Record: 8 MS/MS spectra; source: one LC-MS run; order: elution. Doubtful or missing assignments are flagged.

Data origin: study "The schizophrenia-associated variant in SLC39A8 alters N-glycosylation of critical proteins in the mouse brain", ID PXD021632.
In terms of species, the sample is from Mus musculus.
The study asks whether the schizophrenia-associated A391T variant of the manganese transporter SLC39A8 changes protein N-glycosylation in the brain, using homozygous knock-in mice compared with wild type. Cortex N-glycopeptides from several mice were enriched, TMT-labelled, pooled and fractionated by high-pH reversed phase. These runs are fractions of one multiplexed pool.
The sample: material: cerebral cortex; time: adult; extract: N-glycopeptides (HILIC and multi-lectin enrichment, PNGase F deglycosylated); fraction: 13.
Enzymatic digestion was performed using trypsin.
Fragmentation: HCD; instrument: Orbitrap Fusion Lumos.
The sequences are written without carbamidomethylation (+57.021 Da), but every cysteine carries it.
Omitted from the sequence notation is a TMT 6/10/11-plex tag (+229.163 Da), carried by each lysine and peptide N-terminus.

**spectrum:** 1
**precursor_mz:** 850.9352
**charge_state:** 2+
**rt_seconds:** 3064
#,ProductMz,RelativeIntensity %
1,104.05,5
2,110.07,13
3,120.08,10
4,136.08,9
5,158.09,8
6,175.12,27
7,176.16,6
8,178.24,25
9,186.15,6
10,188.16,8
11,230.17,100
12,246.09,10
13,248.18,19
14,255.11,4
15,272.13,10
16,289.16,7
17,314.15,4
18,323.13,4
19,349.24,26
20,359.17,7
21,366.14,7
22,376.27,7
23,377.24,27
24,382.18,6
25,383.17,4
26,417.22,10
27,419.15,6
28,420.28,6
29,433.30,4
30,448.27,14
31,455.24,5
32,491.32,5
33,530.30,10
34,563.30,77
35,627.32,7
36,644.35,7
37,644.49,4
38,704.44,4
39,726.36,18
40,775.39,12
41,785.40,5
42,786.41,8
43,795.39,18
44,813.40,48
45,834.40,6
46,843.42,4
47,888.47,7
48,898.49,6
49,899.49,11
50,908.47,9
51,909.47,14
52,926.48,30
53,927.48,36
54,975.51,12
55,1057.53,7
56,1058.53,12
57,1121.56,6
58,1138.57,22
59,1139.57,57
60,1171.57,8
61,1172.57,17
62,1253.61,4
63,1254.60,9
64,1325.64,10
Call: FAN[+0.9840]YSIMNLQNR [99%]
PTMs: deamidation on N3; Molecular formula: C72[13C]4H118N19[15N]O22S; Protein: Glutamate receptor ionotropic, NMDA 1 (Grin1, P35438); Location: 348-359; Observed mass: 1699.856 Da
Matched peaks:
* 230.17 = cleaved tag
* 563.30 = b3+
* 813.40 = b5+
* 927.48 = b6+ M+1
* 926.48 = b6+
* 377.24 = b1+
* 175.12 = y1+
* 349.24 = a1+
* 1138.57 = y9+
* 795.39 = b5-H2O+
* 726.36 = b4+
* 448.27 = b2+
* 775.39 = y6+
* 975.51 = y8+
* 246.09 = internal MN
* 530.30 = y4+
* 417.22 = y3+
* 272.13 = y2-NH3+
* 120.08 = immonium F
* 908.47 = b6-H2O+
* 136.08 = immonium Y
* 158.09 = y1-NH3+
* 1171.57 = b8+
* 888.47 = y7+
* 359.17 = internal IMN
* 289.16 = y2+
* 644.35 = y5+
* 1057.53 = b7+
* 898.49 = a6+
* 420.28 = a2+
* 785.40 = a5+
* 104.05 = immonium M

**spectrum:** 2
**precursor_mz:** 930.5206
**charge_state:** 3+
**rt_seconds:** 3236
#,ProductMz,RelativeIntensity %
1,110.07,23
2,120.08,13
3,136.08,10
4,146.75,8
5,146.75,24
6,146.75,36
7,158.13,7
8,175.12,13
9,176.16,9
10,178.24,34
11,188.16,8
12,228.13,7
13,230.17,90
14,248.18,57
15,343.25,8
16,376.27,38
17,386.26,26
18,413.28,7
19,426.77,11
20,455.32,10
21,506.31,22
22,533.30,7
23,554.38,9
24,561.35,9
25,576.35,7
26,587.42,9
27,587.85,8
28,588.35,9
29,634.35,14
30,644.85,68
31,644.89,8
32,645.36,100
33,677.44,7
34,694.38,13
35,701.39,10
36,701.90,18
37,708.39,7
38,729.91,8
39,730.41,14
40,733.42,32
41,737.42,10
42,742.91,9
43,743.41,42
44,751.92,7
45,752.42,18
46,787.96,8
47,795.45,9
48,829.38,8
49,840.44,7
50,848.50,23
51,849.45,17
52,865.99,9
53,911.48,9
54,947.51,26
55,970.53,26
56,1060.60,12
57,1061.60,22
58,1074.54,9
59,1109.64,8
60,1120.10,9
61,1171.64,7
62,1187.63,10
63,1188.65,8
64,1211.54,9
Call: KHQGTYN[+0.9840]LTVQIVN[+0.9840]VTIASSR [50%] / KHQ[+0.9840]GTYNLTVQIVN[+0.9840]VTIASSR [35%]
Observed mass: 2788.540 Da
Matched peaks for the leading candidate:
* 645.36 = b7++ M+1
* 230.17 = cleaved tag
* 644.85 = b7++
* 733.42 = y7+
* 947.51 = y9+
* 110.07 = immonium H
* 634.35 = y6+
* 175.12 = y1+
* 1060.60 = y10+
* 426.77 = b3++
* 136.08 = immonium Y
* 701.39 = b8++
* 587.42 = b1+
* 742.91 = b9-H2O++
* 1188.65 = y11+
* 1171.64 = y11-NH3+
* 751.92 = b9++
* 533.30 = y5+

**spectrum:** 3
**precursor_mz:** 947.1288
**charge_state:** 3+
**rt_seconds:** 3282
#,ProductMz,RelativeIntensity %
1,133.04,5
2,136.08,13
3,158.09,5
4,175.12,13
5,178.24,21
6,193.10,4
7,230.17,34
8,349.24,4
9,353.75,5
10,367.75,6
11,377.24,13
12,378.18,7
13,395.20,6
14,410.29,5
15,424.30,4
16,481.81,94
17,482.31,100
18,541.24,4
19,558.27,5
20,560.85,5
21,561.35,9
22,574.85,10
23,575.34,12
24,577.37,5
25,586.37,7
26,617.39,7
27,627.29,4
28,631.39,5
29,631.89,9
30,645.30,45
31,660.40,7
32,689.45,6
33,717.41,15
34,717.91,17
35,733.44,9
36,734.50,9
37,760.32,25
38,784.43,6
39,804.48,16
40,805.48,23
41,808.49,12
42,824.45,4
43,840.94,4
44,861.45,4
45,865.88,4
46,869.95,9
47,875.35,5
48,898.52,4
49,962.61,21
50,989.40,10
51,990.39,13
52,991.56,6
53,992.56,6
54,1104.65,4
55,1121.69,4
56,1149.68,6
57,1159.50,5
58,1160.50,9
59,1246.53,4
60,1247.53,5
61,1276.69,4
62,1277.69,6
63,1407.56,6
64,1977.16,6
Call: FKLDWLGN[+0.9840]CSGLNDDSYGYR [70%]
Observed mass: 2838.365 Da
Matched peaks:
* 482.31 = b4++ M+1
* 481.81 = b4++
* 645.30 = y5+
* 230.17 = cleaved tag
* 760.32 = y6+
* 962.61 = b4+
* 717.91 = b8++ M+1
* 717.41 = b8++
* 136.08 = immonium Y
* 377.24 = b1+
* 175.12 = y1+
* 575.34 = b5++ M+1
* 574.85 = b5++
* 989.40 = y8+
* 734.50 = b2+
* 378.18 = y3-NH3+
* 586.37 = internal KLD
* 367.75 = b2++
* 395.20 = y3+
* 631.39 = b6++
* 133.04 = immonium C(cam)
* 1247.53 = y11+ M+1
* 558.27 = y4+
* 1159.50 = y10+
* 875.35 = y7+
* 158.09 = y1-NH3+
* 627.29 = y5-H2O+
* 424.30 = b3++
* 541.24 = y4-NH3+
* 840.94 = b10++
* 1246.53 = y11+
* 349.24 = a1+

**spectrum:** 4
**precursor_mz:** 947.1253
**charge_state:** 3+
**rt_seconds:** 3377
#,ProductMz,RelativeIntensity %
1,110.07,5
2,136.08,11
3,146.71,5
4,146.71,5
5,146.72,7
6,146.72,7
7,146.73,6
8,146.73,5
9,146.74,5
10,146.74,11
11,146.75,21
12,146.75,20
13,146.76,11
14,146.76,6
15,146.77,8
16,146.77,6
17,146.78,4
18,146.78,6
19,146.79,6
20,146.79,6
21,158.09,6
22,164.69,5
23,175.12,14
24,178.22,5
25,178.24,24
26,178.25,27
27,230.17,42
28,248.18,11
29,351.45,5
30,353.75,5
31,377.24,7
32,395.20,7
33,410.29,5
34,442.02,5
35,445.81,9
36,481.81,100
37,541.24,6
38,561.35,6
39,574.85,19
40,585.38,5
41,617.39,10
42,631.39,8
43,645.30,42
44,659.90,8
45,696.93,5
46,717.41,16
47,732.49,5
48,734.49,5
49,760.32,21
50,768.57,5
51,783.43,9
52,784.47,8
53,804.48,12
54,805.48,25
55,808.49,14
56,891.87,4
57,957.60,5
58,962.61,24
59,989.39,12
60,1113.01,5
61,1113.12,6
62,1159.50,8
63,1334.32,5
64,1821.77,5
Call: FKLDWLGN[+0.9840]CSGLNDDSYGYR [90%]
PTMs: deamidation on N8; Molecular formula: C121[13C]8H189N29[15N]2O39S; Protein: Sodium/potassium-transporting ATPase subunit beta-1 (Atp1b1, P14094); Location: 151-170; Observed mass: 2838.354 Da
Matched peaks:
* 481.81 = b4++
* 230.17 = cleaved tag
* 645.30 = y5+
* 962.61 = b4+
* 760.32 = y6+
* 574.85 = b5++
* 717.41 = b8++
* 175.12 = y1+
* 989.39 = y8+
* 136.08 = immonium Y
* 631.39 = b6++
* 659.90 = b7++
* 1159.50 = y10+
* 377.24 = b1+
* 395.20 = y3+
* 158.09 = y1-NH3+
* 541.24 = y4-NH3+
* 734.49 = b2+

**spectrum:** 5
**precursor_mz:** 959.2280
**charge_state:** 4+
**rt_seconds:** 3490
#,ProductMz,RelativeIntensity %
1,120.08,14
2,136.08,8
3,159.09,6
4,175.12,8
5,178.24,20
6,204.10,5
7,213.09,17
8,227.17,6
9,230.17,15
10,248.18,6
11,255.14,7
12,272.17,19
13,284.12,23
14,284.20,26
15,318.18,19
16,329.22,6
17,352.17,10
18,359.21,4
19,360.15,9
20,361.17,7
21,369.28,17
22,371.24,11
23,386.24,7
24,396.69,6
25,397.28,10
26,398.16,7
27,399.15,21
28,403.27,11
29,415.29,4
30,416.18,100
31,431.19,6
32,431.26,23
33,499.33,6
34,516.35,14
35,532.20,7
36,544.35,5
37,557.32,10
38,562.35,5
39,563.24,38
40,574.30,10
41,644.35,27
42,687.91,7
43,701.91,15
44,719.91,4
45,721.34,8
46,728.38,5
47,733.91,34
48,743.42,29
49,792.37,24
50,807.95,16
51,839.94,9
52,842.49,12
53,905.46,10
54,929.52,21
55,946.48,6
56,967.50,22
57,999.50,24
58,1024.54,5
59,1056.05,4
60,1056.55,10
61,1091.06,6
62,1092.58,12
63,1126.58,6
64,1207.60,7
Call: EGGTM[+15.9949]ALFGKPDFGN[+0.9840]ISATAGEN[+0.9840]YSVVSWVPR [90%]
PTMs: oxidation on M5, deamidation on N15 and deamidation on N23; Molecular formula: C166[13C]8H263N39[15N]2O54S; Protein: Neural cell adhesion molecule L1 (L1cam, P11627); Location: 1008-1039; Observed mass: 3832.883 Da
Matched peaks:
* 733.91 = b10++
* 743.42 = y6+
* 644.35 = y5+
* 999.50 = b15++
* 792.37 = b6+
* 929.52 = y8+
* 272.17 = y2+
* 318.18 = internal LFG
* 230.17 = cleaved tag
* 120.08 = immonium F
* 842.49 = y7+
* 1092.58 = y9+
* 371.24 = y3+
* 1056.55 = b16++ M+1
* 574.30 = b4+
* 557.32 = y4+
* 905.46 = b7+
* 839.94 = b12++
* 360.15 = internal PDF
* 136.08 = immonium Y
* 175.12 = y1+
* 721.34 = b5+
* 532.20 = internal PDFGN[+0.9840]
* 1207.60 = y10+
* 255.14 = y2-NH3+
* 159.09 = immonium W
* 728.38 = b6-CH4SO+
* 562.35 = internal FGK
* 359.21 = b1+
* 1056.05 = b16++

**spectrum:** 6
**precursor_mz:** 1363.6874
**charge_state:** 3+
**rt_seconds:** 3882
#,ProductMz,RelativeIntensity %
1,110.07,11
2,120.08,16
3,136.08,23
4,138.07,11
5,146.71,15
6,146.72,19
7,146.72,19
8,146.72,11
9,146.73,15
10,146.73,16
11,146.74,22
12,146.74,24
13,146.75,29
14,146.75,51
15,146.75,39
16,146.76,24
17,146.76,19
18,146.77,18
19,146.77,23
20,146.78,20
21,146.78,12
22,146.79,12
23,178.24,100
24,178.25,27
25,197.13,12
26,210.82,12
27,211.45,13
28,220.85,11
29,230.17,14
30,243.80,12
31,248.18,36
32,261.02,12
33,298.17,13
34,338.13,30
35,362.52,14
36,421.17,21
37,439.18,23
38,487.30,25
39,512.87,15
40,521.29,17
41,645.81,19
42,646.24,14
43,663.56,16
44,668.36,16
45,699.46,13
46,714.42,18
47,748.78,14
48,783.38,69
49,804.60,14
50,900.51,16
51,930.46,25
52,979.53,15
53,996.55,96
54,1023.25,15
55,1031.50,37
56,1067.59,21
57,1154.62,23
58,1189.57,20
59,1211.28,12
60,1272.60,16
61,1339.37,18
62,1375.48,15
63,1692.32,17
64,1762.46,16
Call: AGYFN[+0.9840]FTSATITYLAQ[+0.9840]EDGPVVIGSTSAPGQGGILAQR [45%] / AGYFN[+0.9840]FTSATITYLAQEDGPVVIGSTSAPGQGGILAQR selected as M+1 [45%]
Protein: Translocon-associated protein subunit beta (Ssr2, Q9CPW5); Location: 100-137; Observed mass: 4088.040 Da
Matched peaks for the leading candidate:
* 996.55 = y10+
* 783.38 = b5+
* 1031.50 = b7+
* 930.46 = b6+
* 487.30 = y4+
* 136.08 = immonium Y
* 1154.62 = y12+
* 1067.59 = y11+
* 1189.57 = b9+
* 714.42 = y7+
* 521.29 = b3+
* 1272.60 = b10-H2O+
* 120.08 = immonium F
* 668.36 = b4+
* 979.53 = y10-NH3+
* 230.17 = cleaved tag

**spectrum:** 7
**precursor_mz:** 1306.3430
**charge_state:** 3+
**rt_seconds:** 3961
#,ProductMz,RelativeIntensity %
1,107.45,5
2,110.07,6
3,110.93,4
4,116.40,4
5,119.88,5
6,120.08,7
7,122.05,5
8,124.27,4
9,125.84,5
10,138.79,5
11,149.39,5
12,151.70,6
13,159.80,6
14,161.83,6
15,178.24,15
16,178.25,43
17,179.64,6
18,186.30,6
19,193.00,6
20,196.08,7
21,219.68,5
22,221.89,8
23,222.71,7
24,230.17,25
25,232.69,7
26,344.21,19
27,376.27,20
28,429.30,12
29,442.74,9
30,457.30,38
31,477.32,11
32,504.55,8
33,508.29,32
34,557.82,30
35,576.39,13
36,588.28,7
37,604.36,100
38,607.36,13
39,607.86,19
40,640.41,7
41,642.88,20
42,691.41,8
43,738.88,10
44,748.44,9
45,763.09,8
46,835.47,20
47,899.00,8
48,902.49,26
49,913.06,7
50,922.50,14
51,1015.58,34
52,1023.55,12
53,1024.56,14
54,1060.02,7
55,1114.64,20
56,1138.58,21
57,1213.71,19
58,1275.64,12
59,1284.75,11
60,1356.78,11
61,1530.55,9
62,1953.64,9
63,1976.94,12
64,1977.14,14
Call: NLFPSNLVVAAFTTSATDYTVVTHN[+0.9840]TSSGN[+0.9840]VTK [98%]
PTMs: deamidation on N25 and deamidation on N30; Molecular formula: C168[13C]8H276N40[15N]2O58; Protein: Neutral amino acid transporter A (Slc1a4, O35874); Location: 177-209; Observed mass: 3916.007 Da
Matched peaks:
* 604.36 = b3+
* 457.30 = b2+
* 1015.58 = b7+
* 902.49 = b6+
* 230.17 = cleaved tag
* 1138.58 = y9+
* 1114.64 = b8+
* 376.27 = y1+
* 835.47 = y6+
* 1213.71 = b9+
* 344.21 = b1+
* 922.50 = y7+
* 1024.56 = y8+ M+1
* 576.39 = y3+
* 1275.64 = y10+
* 429.30 = a2+
* 1023.55 = y8+
* 1284.75 = b10+
* 477.32 = y2+
* 748.44 = y5+
* 691.41 = y4+
* 120.08 = immonium F
* 110.07 = immonium H

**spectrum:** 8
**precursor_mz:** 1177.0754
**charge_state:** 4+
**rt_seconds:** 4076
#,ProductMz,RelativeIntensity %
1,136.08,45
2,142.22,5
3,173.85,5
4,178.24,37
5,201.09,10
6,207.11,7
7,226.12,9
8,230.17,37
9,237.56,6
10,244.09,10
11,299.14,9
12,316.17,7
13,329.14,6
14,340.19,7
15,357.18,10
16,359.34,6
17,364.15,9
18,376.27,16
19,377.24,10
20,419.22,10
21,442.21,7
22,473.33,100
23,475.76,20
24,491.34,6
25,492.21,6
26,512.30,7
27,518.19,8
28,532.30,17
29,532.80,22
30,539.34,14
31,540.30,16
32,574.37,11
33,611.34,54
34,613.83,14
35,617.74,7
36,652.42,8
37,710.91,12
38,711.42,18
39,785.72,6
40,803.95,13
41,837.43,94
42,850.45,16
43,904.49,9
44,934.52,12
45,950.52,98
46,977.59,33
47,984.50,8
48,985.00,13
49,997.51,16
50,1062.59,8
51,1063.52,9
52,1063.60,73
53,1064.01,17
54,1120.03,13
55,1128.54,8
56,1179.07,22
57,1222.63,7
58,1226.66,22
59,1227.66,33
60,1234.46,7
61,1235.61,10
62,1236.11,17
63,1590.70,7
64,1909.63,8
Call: FYAPELLYYAEQYNEILTQCCAEADKESCLTPK [90%] / FYAPELLYYAEQYNEILTQCCAEADEKSCLTPK [5%]
PTMs: only the fixed ones; Molecular formula: C202[13C]12H325N44[15N]3O65S3; Protein: Albumin (Alb, P07724); Location: 173-205; Observed mass: 4704.272 Da
Matched peaks for the leading candidate:
* 473.33 = y2+
* 950.52 = b6+
* 837.43 = b5+
* 1063.60 = b7+
* 611.34 = b3+
* 136.08 = immonium Y
* 230.17 = cleaved tag
* 1227.66 = b8+ M+1
* 1226.66 = b8+
* 711.42 = y8++ M+1
* 1064.01 = y14++
* 376.27 = y1+
* 540.30 = b2+
* 803.95 = y10++
* 934.52 = y6+
* 710.91 = y8++
* 574.37 = y3+
* 244.09 = internal NE
* 377.24 = b1+
* 357.18 = internal NEI
* 201.09 = internal AE
* 364.15 = internal YAE
* 340.19 = internal PEL
* 512.30 = a2+
* 329.14 = internal AEQ
* 492.21 = internal YAEQ